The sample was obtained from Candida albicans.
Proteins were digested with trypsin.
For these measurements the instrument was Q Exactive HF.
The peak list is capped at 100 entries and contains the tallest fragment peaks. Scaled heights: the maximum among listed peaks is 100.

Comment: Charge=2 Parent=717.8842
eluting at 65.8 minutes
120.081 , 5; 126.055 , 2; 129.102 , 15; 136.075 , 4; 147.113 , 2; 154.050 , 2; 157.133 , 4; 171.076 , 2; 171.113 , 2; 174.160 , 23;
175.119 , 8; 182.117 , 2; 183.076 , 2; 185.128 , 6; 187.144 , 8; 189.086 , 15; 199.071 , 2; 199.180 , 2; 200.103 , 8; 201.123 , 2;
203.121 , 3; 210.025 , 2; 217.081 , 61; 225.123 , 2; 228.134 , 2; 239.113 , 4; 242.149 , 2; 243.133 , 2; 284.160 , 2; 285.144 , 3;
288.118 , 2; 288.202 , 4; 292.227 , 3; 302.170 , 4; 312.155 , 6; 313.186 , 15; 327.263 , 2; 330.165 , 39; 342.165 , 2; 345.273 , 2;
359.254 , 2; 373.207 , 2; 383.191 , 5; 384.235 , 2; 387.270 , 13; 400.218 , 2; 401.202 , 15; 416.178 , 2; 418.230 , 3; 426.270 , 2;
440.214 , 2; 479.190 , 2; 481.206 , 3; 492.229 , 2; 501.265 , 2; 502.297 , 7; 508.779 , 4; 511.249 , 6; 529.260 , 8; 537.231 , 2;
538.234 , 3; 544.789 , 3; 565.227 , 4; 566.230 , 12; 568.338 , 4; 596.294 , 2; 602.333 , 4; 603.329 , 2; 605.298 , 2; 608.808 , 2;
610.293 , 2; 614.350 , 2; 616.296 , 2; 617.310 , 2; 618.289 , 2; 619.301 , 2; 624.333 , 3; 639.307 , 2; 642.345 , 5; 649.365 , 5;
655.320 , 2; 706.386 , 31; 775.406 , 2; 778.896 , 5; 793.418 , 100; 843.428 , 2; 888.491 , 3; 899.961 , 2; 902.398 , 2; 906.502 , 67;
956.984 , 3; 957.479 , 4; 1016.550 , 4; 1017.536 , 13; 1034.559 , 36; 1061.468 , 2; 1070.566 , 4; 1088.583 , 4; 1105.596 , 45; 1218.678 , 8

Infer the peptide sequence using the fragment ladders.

The precursor ion (m/z 717.8842, charge 2+) has a neutral mass of 1433.754 Da.

Stepping through the y ions from the C-terminus, beginning from water plus a proton (19.018):
y1 175.119: +156.101 = R
y2 288.202: +113.083 = L/I
y3 387.270: +99.068 = V
y4 502.297: +115.027 = D
y5 649.365: +147.068 = F
y6 706.386: +57.021 = G
y7 793.418: +87.032 = S
y8 906.502: +113.084 = L/I
y9 1034.559: +128.057 = Q
y10 1105.596: +71.037 = A
y11 1218.678: +113.082 = L/I
Step from the final y ion to the whole peptide (MH+): 216.08 = maybe D + T, or E + S; order not shown

b ions in order from the N-terminus, measured from a proton (1.007):
b2 217.081: +216.074 = maybe D + T, or E + S; order not shown
b3 330.165: +113.084 = L/I
b4 401.202: +71.037 = A
b5 529.260: +128.058 = Q
b6 642.345: +113.085 = L/I

These singly charged ions give only part of the sequence: [gap 216.074]LAQLSGFDVLR. Leu and Ile weigh the same, so both are written L.

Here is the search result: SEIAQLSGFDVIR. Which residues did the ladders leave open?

216.074 Da is SE, whose residues add up to 216.075.
Whole peptide: calculated 1433.751 Da, measured 1433.754.

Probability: 99%
Matched peaks: 175.119 [y1], 288.202 [y2], 387.270 [y3], 502.297 [y4], 649.365 [y5], 706.386 [y6], 793.418 [y7], 906.502 [y8], 1034.559 [y9], 1105.596 [y10], 1218.678 [y11], 217.081 [b2], 330.165 [b3], 401.202 [b4], 529.260 [b5], 642.345 [b6], 775.406 [y7-H2O], 888.491 [y8-H2O], 1016.550 [y9-H2O], 1017.536 [y9-NH3], 508.779 [y9-H2O 2+], 544.789 [y10-NH3 2+], 199.071 [b2-H2O], 312.155 [b3-H2O], 383.191 [b4-H2O], 511.249 [b5-H2O], 624.333 [b6-H2O], 189.086 [a2], 302.170 [a3], 373.207 [a4], 501.265 [a5], 614.350 [a6], 157.133 [IA-CO internal], 185.128 [IA internal], 200.103 [AQ internal], 201.123 [LS internal], 225.123 [EI-H2O internal], 242.149 [QL internal], 243.133 [EI internal], 313.186 [IAQ internal], 400.218 [AQLS internal], 426.270 [IAQL internal], 120.081 [imm(F)]